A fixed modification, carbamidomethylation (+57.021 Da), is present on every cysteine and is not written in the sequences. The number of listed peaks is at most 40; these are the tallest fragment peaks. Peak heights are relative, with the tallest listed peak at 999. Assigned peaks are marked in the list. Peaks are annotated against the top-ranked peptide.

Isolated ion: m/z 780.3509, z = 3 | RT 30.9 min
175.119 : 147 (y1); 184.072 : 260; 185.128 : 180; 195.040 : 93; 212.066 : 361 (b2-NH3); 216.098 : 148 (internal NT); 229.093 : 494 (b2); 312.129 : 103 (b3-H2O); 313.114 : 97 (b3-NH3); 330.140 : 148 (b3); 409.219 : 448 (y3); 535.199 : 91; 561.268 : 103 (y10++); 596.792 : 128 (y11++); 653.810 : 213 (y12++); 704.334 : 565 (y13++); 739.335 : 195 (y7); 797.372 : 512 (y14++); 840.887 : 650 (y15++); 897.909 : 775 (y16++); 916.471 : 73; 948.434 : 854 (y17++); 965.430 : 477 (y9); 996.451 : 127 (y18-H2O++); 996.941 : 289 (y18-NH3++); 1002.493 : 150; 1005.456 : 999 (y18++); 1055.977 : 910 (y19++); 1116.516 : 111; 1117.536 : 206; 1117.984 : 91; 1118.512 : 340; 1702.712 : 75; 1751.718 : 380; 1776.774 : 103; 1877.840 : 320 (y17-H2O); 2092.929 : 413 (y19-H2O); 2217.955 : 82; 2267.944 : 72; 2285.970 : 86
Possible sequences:
1) NNTNTNSWTNARPEGASDFSR (near certain, 99%)
Modified residues: none; Mass error: -0.6 ppm; Share of listed intensity explained: 80%; Backbone bonds with an ion: 14 of 20; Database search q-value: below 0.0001; From protein: PRO45 (pro45, A0A8S8ZNA2); Location: 117-137; Species: Sordaria macrospora; Neutral mass: 2338.031 Da

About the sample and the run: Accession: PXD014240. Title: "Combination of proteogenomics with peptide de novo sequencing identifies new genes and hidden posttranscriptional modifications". The analysed material came from Sordaria macrospora. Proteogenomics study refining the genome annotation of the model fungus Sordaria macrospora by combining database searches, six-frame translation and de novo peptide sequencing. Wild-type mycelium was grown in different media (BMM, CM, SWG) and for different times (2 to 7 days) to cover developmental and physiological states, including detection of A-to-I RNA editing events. Sample conditions: strain: R19027 (wild type); genotype: wild type; genome: PRJNA391581; material: mycelium; time: 7 days; medium: BMM liquid medium; method: trypsin digestion, pH 8. The sample was digested using trypsin.